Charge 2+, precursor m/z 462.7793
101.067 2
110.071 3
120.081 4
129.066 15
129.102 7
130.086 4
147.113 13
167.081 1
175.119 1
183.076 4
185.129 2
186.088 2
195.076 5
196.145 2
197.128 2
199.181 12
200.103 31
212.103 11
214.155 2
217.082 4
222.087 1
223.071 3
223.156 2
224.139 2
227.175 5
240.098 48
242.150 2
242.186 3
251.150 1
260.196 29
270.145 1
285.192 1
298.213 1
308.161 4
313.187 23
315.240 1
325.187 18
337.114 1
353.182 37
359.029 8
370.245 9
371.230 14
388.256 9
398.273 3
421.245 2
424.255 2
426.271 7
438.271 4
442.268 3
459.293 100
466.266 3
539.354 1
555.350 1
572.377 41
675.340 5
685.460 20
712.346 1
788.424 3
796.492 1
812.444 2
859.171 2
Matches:
- [Gln->pyro-Glu]-QQLIAQIK (99%)
Elemental formula: C42H73N11O12
Calculated monoisotopic mass: 923.5440 Da
Cleavages seen: 6 of 7
Protein match: Uncharacterized protein (g.28028, A0A1B6FLC7)
Position in protein: 64-71
Observed mass: 923.544 Da
Assignments: 147.113 = y1 +K; 260.196 = y2 +I; 388.256 = y3 +Q; 459.293 = y4 +A; 572.377 = y5 +I; 685.460 = y6 +L; 240.098 = b2 +[Gln->pyro-Glu]-QQ; 353.182 = b3 +L; 466.266 = b4 +I; 129.102 = y1-H2O; 130.086 = y1-NH3; 242.186 = y2-H2O; 370.245 = y3-H2O; 371.230 = y3-NH3; 442.268 = y4-NH3; 555.350 = y5-NH3; 796.492 = y7-NH3; 222.087 = b2-H2O; 223.071 = b2-NH3; 212.103 = a2; 325.187 = a3; 438.271 = a4; 185.129 = internal IA; 199.181 = internal LI-CO; 200.103 = internal AQ; 214.155 = internal QL-CO; 227.175 = internal LI; 242.150 = internal QL; 298.213 = internal LIA; 313.187 = internal IAQ; 426.271 = internal QLIA

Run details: Sample conditions: organism: Cuerna striata; material: spermatostyles (pooled from several males); extract: SDS-PAGE gel slice, in-gel tryptic digest; fraction: gel slice 3. The sample was digested using trypsin. Measured on Orbitrap Fusion Lumos.